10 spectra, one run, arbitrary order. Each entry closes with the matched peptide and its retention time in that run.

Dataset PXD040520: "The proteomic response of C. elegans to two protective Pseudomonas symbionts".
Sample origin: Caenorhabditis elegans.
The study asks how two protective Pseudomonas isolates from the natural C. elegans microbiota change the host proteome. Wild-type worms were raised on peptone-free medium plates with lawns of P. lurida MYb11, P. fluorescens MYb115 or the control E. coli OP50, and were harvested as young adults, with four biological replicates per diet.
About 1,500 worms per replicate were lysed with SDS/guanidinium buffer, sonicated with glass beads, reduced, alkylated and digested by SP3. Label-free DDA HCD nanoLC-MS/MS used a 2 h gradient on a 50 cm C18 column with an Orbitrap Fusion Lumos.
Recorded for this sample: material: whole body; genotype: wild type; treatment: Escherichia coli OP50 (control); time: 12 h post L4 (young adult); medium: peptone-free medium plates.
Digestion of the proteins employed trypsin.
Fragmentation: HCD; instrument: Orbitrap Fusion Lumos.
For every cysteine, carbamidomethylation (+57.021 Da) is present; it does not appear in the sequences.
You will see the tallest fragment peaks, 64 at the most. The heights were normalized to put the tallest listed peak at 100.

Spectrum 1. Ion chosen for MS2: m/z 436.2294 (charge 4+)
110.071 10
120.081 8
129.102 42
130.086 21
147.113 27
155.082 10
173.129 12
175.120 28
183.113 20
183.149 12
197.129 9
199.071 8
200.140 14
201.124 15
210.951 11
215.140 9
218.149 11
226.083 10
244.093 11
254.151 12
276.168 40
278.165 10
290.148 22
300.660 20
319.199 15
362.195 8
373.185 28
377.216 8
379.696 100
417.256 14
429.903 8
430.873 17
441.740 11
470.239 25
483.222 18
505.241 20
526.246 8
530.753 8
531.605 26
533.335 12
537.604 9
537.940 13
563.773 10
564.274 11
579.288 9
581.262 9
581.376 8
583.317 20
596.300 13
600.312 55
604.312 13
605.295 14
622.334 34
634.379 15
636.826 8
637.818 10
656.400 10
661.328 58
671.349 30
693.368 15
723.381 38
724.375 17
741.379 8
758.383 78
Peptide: IENLKEDEHTTITAK (confident, 99%)
Matched peaks: imm(H) (110.071) | y1-H2O (129.102) | y1-NH3 (130.086) | y1 (147.113) | y2-H2O (200.140) | y2-NH3 (201.124) | a2 (215.140) | y2 (218.149) | y3 (319.199) | y7-H2O^2 (377.216) | y8-H2O^2 (441.740) | y5 (533.335) | y10-H2O^2 (563.773) | y10-NH3^2 (564.274) | b10^2 (605.295) | y6 (634.379) | y11^2 (636.826) | y12^2 (693.368) | y13-H2O^2 (741.379)
Likely co-fragmented peptide: TRDPITGFKDR (3+), giving y1 (175.120) | y2 (290.148) | b3 (373.185) | b4 (470.239) | b5 (583.317) | y5 (622.334) | y6 (723.381)
Eluted at 42.5 min

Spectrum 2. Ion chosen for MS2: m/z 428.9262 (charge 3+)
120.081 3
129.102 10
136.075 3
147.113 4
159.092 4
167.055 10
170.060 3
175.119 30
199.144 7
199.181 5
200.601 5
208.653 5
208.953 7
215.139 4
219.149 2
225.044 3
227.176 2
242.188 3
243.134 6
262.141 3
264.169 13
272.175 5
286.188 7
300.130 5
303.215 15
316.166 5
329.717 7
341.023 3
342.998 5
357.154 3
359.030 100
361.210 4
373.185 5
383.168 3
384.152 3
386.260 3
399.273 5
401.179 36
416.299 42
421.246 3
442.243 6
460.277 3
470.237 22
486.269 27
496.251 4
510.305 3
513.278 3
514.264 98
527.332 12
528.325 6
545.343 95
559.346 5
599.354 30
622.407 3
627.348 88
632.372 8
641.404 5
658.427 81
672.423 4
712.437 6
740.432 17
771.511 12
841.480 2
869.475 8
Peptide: ELNAAKLEKLR (fairly confident, 90%); else ELNAAKLELKR (doubtful, 5%)
Matched peaks for the leading candidate: y1 (175.119) | y3^2 (208.653) | a2 (215.139) | internal-KL (242.188) | b2 (243.134) | y4-H2O^2 (264.169) | y5^2 (329.717) | y3-NH3 (399.273) | y3 (416.299) | y4-H2O (527.332) | y4 (545.343) | a6 (599.354) | b6 (627.348) | y5-NH3 (641.404) | y5 (658.427) | a7 (712.437) | b7 (740.432) | a8 (841.480) | b8 (869.475)
Eluted at 94.0 min

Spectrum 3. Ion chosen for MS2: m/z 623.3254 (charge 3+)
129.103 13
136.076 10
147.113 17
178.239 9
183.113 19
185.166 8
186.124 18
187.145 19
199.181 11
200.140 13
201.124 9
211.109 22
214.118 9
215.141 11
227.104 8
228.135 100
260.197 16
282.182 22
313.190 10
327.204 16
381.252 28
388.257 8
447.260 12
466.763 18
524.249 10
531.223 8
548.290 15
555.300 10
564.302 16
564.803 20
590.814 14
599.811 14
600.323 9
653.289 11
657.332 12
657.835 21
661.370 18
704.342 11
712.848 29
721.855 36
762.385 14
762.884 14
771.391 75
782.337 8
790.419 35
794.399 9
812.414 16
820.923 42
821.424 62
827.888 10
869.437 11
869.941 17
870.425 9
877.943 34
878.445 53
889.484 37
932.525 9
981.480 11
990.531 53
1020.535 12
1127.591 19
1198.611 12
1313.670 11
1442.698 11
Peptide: INVVEDAHTVELCGALK (confident, 99%)
Matched peaks: y1-H2O (129.103) | y1 (147.113) | internal-TV-H2O (183.113) | internal-NV-CO (186.124) | a2 (200.140) | internal-TV (201.124) | b2-NH3 (211.109) | internal-NV (214.118) | b2 (228.135) | y2 (260.197) | internal-NVV (313.190) | b3 (327.204) | y4 (388.257) | y5 (548.290) | y10-H2O^2 (555.300) | y10^2 (564.302) | y10^2 M+1 (564.803) | y11-H2O^2 (590.814) | y12^2 (657.332) | y6 (661.370) | y13-H2O^2 (712.848) | y13^2 (721.855) | y14-H2O^2 (762.385) | y14-H2O^2 M+1 (762.884) | y14^2 (771.391) | y7 (790.419) | y15-NH3^2 (812.414) | y15^2 (820.923) | y15^2 M+1 (821.424) | y16-NH3^2 (869.437) | y16-NH3^2 M+1 (869.941) | y16^2 (877.943) | b8 (878.445) | y8 (889.484) | y9 (990.531) | y10 (1127.591) | y12 (1313.670) | y13 (1442.698)
Eluted at 102.1 min

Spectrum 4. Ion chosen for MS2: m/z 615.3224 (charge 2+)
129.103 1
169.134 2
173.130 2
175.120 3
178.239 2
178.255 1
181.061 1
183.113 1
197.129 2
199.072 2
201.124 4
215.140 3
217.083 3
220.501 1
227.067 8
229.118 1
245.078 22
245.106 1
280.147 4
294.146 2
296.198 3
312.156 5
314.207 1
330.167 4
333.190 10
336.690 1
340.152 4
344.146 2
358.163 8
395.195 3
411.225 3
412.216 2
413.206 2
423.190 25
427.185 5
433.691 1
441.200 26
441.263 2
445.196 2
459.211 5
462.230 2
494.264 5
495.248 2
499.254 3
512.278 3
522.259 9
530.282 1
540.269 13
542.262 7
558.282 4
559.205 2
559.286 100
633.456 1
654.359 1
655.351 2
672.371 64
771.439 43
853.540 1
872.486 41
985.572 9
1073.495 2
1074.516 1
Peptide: EDLTVIPEGTR (confident, 99%)
Matched peaks: internal-TV-CO (173.130) | y1 (175.120) | internal-TV-H2O (183.113) | internal-LT-H2O (197.129) | internal-TV (201.124) | internal-LT (215.140) | a2 (217.083) | b2-H2O (227.067) | internal-DL (229.118) | b2 (245.078) | y5^2 (280.147) | internal-LTV-H2O (296.198) | internal-LTV (314.207) | a3 (330.167) | y3 (333.190) | y6^2 (336.690) | b3-H2O (340.152) | b3 (358.163) | b4-H2O (441.200) | b4 (459.211) | y4 (462.230) | a5 (530.282) | b5-H2O (540.269) | y5-NH3 (542.262) | b5 (558.282) | y5 (559.286) | y6-H2O (654.359) | y6 (672.371) | y7 (771.439) | y8 (872.486) | y9 (985.572)
Eluted at 86.8 min

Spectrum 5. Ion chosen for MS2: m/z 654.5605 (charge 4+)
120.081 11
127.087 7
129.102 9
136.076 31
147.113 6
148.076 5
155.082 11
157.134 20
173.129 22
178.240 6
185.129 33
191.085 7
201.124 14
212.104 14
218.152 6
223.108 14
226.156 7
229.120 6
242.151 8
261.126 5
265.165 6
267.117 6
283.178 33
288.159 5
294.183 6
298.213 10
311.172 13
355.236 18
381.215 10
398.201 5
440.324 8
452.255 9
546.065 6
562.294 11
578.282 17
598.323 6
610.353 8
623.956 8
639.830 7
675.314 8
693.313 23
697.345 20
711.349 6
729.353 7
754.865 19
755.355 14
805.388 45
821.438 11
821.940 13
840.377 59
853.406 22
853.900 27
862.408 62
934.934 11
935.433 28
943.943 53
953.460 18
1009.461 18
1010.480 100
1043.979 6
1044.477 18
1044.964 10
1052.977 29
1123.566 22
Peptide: GPGVSLSMYNTDDSIRDFAHASFK (confident, 99%)
Matched peaks: imm(F) (120.081) | a2 (127.087) | y1-H2O (129.102) | imm(Y) (136.076) | y1 (147.113) | b2 (155.082) | internal-SL-CO (173.129) | internal-SL (201.124) | b3 (212.104) | a4 (283.178) | internal-SLS (288.159) | y2 (294.183) | b4 (311.172) | y3 (381.215) | b5 (398.201) | y4 (452.255) | b7 (598.323) | y11^2 (639.830) | y12^2 (697.345) | b8-H2O (711.349) | y13^2 (754.865) | y14^2 (805.388) | y23^3 (853.406) | y15-NH3^2 (853.900) | y15^2 (862.408) | y16-H2O^2 (934.934) | y16-NH3^2 (935.433) | y16^2 (943.943) | y17^2 (1009.461) | y18-H2O^2 (1043.979) | y18^2 (1052.977)
Eluted at 118.0 min

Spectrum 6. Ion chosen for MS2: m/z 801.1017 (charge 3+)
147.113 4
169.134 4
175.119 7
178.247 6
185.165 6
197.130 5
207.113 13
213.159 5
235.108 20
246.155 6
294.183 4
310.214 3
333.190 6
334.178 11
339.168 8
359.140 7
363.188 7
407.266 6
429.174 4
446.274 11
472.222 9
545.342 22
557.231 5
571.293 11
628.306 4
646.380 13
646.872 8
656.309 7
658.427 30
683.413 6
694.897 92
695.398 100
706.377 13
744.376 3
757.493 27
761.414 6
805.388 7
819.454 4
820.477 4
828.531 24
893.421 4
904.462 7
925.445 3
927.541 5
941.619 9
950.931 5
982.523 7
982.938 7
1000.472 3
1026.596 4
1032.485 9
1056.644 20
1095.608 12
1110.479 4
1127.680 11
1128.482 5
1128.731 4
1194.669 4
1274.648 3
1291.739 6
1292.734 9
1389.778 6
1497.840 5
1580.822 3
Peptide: SFVPNM(+15.99)IVGANQADLAVLVISAR (confident, 99%)
Matched peaks: y1 (175.119) | a2 (207.113) | b2 (235.108) | y2 (246.155) | y3 (333.190) | b3 (334.178) | internal-PNM(+15.99) (359.140) | internal-NQAD (429.174) | y4 (446.274) | internal-PNM(+15.99)I (472.222) | y5 (545.342) | internal-PNM(+15.99)IV (571.293) | b6-CH4SO (628.306) | y6 (658.427) | y7 (757.493) | b7 (805.388) | y8 (828.531) | b8 (904.462) | y9 (941.619) | y10 (1056.644) | y11 (1127.680) | y15 (1497.840)
Eluted at 151.5 min

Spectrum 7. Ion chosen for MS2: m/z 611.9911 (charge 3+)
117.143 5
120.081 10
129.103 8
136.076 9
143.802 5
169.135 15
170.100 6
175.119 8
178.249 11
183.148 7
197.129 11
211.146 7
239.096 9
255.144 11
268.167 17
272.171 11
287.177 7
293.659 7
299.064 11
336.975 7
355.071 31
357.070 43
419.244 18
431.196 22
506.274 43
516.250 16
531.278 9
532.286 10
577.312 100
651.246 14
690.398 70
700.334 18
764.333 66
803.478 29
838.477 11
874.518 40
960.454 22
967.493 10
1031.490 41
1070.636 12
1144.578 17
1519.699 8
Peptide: M(+15.99)GPEGYLPVALIASFPR (confident, 99%)
Matched peaks: imm(F) (120.081) | imm(Y) (136.076) | internal-PV-CO (169.135) | y1 (175.119) | internal-PV (197.129) | internal-LP (211.146) | y2-NH3 (255.144) | internal-PVA (268.167) | y2 (272.171) | y3 (419.244) | y4 (506.274) | y5 (577.312) | b6 (651.246) | y6 (690.398) | b7-CH4SO (700.334) | b7 (764.333) | y7 (803.478) | y8 (874.518) | b9 (960.454) | b10-CH4SO (967.493) | b10 (1031.490) | y10 (1070.636) | b11 (1144.578)
Eluted at 153.5 min

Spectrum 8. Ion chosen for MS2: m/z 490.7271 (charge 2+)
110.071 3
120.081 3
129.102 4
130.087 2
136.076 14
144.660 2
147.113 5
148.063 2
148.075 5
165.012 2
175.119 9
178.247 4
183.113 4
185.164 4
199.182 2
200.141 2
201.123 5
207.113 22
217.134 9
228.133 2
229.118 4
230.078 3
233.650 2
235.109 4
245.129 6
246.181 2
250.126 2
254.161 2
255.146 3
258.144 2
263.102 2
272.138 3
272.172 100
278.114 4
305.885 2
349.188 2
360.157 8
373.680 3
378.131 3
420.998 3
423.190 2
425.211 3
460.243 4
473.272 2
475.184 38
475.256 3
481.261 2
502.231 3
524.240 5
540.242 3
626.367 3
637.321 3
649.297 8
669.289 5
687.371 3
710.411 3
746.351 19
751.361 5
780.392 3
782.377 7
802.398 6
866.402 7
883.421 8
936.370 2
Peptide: AYPFDDPR (confident, 98%)
Matched peaks: imm(F) (120.081) | imm(Y) (136.076) | y1 (175.119) | a2 (207.113) | internal-PF-CO (217.134) | b2 (235.109) | internal-PF (245.129) | y2-H2O (254.161) | y2-NH3 (255.146) | internal-FD (263.102) | y2 (272.172) | internal-PFD (360.157) | y6^2 (373.680) | internal-FDD (378.131) | internal-PFDD (475.184) | y4 (502.231) | y5 (649.297) | y6 (746.351)
Eluted at 71.1 min

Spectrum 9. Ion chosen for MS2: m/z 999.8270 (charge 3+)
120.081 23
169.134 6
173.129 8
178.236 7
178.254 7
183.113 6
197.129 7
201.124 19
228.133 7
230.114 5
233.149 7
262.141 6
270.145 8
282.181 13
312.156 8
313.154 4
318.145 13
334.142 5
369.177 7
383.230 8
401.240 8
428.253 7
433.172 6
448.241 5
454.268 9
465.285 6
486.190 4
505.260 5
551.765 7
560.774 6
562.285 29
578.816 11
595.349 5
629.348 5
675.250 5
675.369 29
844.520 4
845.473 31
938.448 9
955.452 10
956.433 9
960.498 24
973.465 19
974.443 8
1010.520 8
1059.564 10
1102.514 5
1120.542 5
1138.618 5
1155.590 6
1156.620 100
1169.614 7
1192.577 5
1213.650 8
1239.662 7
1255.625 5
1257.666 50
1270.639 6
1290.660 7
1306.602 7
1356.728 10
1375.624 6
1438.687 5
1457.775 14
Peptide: VTVQTNDNTFADSFTVTPVDGILGGSVDK (confident, 99%)
Matched peaks: imm(F) (120.081) | internal-PV-CO (169.134) | a2 (173.129) | b2-H2O (183.113) | internal-PV (197.129) | b2 (201.124) | internal-VQ (228.133) | internal-QT (230.114) | y2 (262.141) | b3-H2O (282.181) | internal-PVD (312.156) | internal-FAD (334.142) | internal-PVDG (369.177) | b4 (428.253) | y4 (448.241) | y5 (505.260) | y6 (562.285) | y12^2 (578.816) | internal-PVDGIL (595.349) | y13^2 (629.348) | y7 (675.369) | y9 (845.473) | b9-H2O (955.452) | b9-NH3 (956.433) | y10 (960.498) | b9 (973.465) | y11 (1059.564) | b10-H2O (1102.514) | b10 (1120.542) | y12-H2O (1138.618) | y12 (1156.620) | y13-H2O (1239.662) | y13 (1257.666) | b12 (1306.602) | y14 (1356.728) | b13-H2O (1375.624) | y15 (1457.775)
Eluted at 148.5 min

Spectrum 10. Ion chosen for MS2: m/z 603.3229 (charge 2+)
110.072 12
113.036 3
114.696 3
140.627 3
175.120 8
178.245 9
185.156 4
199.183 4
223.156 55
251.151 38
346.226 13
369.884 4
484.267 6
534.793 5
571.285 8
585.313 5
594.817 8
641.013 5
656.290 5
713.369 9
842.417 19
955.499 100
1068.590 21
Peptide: HILEQTTAHR (confident, 99%)
Matched peaks: imm(H) (110.072) | y1 (175.120) | a2 (223.156) | b2 (251.151) | b3-H2O (346.226) | y4 (484.267) | y9^2 (534.793) | y5 (585.313) | precursor-NH3^2 (594.817) | y6 (713.369) | y7 (842.417) | y8 (955.499) | y9 (1068.590)
Eluted at 26.1 min